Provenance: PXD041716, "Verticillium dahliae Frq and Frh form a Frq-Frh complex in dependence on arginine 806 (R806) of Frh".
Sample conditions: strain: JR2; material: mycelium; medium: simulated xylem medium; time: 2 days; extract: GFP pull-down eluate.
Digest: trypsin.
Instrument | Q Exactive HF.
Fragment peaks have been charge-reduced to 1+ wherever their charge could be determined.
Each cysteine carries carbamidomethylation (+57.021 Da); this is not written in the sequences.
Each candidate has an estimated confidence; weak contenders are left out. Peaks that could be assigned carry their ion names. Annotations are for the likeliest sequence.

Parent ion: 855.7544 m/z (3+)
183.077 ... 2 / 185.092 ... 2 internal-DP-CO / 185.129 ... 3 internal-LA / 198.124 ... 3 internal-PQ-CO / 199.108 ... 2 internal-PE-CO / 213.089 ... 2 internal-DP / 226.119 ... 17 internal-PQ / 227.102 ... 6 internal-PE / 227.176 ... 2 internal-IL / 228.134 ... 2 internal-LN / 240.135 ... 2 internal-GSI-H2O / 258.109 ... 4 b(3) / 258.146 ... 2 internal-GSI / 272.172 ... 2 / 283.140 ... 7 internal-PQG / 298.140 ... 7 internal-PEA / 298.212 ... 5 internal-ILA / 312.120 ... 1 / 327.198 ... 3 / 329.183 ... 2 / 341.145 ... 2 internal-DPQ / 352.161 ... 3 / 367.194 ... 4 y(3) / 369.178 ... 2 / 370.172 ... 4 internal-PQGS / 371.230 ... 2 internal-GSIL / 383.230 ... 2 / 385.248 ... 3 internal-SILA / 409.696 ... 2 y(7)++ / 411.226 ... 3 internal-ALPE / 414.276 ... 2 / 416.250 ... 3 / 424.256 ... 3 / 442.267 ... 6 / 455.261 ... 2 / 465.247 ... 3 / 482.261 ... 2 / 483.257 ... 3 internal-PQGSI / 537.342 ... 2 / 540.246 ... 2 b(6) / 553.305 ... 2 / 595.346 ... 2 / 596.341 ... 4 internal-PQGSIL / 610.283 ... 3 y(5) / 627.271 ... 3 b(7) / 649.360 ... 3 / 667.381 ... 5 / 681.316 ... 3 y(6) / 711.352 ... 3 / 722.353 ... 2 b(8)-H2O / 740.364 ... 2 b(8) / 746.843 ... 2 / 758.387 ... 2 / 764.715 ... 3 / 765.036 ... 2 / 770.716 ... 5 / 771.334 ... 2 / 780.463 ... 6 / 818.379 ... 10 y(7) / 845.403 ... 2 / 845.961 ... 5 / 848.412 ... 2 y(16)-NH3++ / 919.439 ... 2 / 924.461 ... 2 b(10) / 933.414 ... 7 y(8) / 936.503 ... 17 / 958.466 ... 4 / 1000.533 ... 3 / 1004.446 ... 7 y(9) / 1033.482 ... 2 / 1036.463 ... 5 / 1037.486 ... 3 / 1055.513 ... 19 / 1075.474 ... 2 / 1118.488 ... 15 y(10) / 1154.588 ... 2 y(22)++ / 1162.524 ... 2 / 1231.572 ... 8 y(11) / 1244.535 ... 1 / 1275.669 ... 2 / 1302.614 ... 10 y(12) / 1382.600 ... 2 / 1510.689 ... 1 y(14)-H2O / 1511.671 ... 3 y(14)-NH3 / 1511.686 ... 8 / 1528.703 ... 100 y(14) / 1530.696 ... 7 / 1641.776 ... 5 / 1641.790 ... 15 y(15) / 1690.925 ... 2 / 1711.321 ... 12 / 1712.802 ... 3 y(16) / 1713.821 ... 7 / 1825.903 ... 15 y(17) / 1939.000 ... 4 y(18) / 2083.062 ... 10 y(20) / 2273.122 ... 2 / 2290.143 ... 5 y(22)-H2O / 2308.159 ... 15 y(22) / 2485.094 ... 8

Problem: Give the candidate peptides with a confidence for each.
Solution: AADPQGSILALPEALNADHANEGYK
Estimated probability: 99%

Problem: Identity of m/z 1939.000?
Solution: m/z 1939.000 is y(18): the last 18 residues (ILALPEALNADHANEGYK), charge 1+.

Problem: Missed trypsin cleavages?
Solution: Zero.

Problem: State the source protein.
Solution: Cystathionine beta-synthase (BJF96_g3235, A0A444RSI8), residues 218 to 242.

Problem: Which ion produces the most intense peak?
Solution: What appears at m/z 1528.703 is y(14), namely the last 14 residues (PEALNADHANEGYK), charge 1+.